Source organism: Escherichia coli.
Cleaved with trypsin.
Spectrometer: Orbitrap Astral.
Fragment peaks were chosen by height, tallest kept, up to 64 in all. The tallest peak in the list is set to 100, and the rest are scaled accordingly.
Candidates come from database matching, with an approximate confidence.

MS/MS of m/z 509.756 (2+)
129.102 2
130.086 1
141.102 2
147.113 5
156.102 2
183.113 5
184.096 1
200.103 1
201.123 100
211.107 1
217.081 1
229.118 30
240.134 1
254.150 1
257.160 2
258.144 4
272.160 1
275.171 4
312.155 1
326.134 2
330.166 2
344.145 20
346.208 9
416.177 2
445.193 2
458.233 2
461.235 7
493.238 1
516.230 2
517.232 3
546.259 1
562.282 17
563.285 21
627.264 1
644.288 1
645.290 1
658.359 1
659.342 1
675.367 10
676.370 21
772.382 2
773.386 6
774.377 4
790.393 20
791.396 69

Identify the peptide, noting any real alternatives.
#1 DLN[Deamidated]LTDAQK | 0.99

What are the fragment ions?
201.123: a2 | 229.118: b2 | 344.145: b3 | 790.393: y7 | 562.282: y5 | 675.367: y6 | 346.208: y3 | 461.235: y4 | 147.113: y1 | 258.144: y2-NH3 | 275.171: y2 | 416.177: internal TDAQ | 326.134: b3-H2O | 445.193: internal N[Deamidated]LTD | 772.382: y7-H2O | 257.160: y2-H2O | 129.102: y1-H2O | 330.166: internal N[Deamidated]LT | 130.086: y1-NH3 | 217.081: internal TD | 200.103: internal AQ | 211.107: b2-H2O | 312.155: internal N[Deamidated]LT-H2O

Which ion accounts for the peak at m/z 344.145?
The peak at m/z 344.145 belongs to b3, i.e. the first 3 residues (DLN), charge 1+.